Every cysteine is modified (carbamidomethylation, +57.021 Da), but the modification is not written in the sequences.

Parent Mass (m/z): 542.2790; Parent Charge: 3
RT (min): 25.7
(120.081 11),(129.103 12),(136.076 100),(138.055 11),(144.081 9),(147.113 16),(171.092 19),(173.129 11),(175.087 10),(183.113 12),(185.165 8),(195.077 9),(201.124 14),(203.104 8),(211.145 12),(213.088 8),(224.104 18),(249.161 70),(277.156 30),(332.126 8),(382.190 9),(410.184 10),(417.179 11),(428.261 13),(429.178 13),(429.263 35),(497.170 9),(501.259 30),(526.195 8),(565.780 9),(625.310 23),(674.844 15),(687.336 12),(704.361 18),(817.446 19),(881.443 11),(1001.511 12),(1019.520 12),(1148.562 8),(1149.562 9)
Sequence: YLVTEW[+15.9949]LNDKAEK
How sure: fairly high
Alternatives: -
PTMs: oxidation on W6; Precursor mass error: +0.5 ppm; Explained intensity: 65%; Neutral mass: 1623.815 Da; Residues the ladder does not order: Y1-L2, N8-E12
Ions assigned: 147.113: y_1 +K, 704.361: y_6, 817.446: y_7 +L, 1019.520: y_8 +W[+15.9949], 1148.562: y_9 +E, 625.310: y_10^2 +T, 674.844: y_11^2 +V, 277.156: b_2 +YL, 129.103: y_1-H2O, 687.336: y_6-NH3, 1001.511: y_8-H2O, 501.259: y_8-H2O^2, 565.780: y_9-H2O^2, 249.161: a_2, 173.129: VT-CO internal, 183.113: VT-H2O internal, 201.124: VT internal, 332.126: EW[+15.9949] internal, 136.076: imm. Y, 1149.562: y_9+i

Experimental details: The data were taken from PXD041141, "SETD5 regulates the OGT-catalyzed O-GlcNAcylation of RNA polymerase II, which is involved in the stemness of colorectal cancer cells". Source species: Homo sapiens. Experimental condition: material: cells; genotype: overexpression of Flag-tagged SETD5 and OGT; treatment: Thiamet-G (OGA inhibitor); extract: anti-FLAG immunoprecipitation, SETD5 gel band in-gel tryptic digest. The protein sample was treated with trypsin for digestion. The mass spectrometer used was Orbitrap Fusion Lumos, with HCD as the fragmentation method.